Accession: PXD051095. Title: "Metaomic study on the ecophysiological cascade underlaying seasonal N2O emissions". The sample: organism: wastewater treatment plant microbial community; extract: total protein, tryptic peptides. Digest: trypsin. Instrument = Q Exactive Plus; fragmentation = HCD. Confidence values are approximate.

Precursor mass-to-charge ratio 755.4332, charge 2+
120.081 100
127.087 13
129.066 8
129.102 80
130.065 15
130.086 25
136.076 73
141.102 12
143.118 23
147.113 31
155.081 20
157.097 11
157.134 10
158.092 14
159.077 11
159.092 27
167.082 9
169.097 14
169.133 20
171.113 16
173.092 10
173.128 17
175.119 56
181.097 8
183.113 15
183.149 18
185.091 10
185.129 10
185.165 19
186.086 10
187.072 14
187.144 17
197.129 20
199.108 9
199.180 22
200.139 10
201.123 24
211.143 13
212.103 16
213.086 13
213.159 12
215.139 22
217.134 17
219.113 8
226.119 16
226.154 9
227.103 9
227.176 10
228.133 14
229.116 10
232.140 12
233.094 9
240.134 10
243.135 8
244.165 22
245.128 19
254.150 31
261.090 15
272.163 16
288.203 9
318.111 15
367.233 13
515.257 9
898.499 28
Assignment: GLTLVQPGEEVVLR
Reliability: 60%
Measured neutral mass: 1508.852 Da
Fragment matches:
143.118	a2
158.092	y1-NH3
171.113	b2
175.119	y1
244.165	a3
254.150	b3-H2O
272.163	b3
288.203	y2
367.233	b4-H2O
898.499	y8